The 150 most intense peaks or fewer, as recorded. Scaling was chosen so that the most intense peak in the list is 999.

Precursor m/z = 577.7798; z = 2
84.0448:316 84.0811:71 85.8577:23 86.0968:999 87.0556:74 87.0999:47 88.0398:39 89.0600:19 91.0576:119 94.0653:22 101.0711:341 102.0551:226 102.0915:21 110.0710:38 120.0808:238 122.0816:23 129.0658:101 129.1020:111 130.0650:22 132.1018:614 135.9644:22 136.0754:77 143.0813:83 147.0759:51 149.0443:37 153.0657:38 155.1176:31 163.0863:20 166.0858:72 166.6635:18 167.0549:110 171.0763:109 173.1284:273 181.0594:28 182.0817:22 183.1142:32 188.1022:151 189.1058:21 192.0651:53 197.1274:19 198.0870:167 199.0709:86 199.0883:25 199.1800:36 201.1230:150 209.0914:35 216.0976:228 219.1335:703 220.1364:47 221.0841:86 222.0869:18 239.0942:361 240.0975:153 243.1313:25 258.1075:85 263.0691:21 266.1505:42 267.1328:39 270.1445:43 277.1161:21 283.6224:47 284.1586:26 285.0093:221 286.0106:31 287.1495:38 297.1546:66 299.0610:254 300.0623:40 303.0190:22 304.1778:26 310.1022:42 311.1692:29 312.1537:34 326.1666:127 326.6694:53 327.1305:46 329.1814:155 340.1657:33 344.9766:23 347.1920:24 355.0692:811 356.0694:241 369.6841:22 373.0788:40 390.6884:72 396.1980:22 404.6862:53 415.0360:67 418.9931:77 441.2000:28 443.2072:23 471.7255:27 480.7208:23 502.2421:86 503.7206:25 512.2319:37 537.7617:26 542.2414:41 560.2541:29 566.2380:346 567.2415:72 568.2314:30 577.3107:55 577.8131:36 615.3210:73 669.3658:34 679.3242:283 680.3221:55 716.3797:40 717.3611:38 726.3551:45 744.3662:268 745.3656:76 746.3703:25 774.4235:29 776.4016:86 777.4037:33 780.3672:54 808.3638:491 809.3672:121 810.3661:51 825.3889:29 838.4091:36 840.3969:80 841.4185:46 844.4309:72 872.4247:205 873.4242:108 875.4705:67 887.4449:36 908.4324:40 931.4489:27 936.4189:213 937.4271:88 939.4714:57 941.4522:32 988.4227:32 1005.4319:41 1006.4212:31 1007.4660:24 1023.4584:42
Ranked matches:
1. FRM[+15.9949]DIEQSL - secure
Chemical formula: C49H79N13O17S; Share of listed intensity explained: 50%; Taxon: Homo sapiens; Precursor neutral mass: 1153.545 Da; Order not shown by the fragments: F1-R2, M3-D4
Peak labels:
- 86.0968: imm(L/I)
- 219.1335: y2
- 132.1018: y1
- 808.3638: b6
- 566.2380: b4
- 101.0711: imm(Q)
- 84.0448: imm(E-18)
- 679.3242: b5
- 744.3662: b6-64
- 120.0808: imm(F)
- 102.0551: imm(E)
- 936.4189: b7
- 872.4247: b7-64
- 329.1814: y3-18
- 201.1230: y2-18
- 809.3672: b6 isotope
- 873.4242: b7-64 isotope
- 937.4271: b7 isotope
- 502.2421: b4-64
- 745.3656: b6-64 isotope
- 615.3210: b5-64
- 567.2415: b4 isotope
- 680.3221: b5 isotope
- 780.3672: a6
- 404.6862: b6^2
- 810.3661: b6 2nd isotope
- 220.1364: y2 isotope
- 87.0999: imm(L/I) isotope
- 283.6224: b4^2
- 1023.4584: b8
- 1005.4319: b8-18
- 908.4324: a7
- 88.0398: imm(D)
- 287.1495: b2-17
- 512.2319: b8^2
- 340.1657: b5^2
- 1006.4212: b8-17
- 304.1778: b2
- 746.3703: b6-64 2nd isotope
- 503.7206: b8-17^2
- 347.1920: y3

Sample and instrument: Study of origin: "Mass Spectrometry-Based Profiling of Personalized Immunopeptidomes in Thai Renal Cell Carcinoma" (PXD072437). The sample derives from Homo sapiens. Recorded for this sample: material: kidney tumour tissue; clinical group: renal cell carcinoma; extract: HLA class I immunopeptides (W6/32 immunoprecipitation); fraction: 5. Digestion protocol: none (no protease). Instrument of acquisition: Q Exactive HF.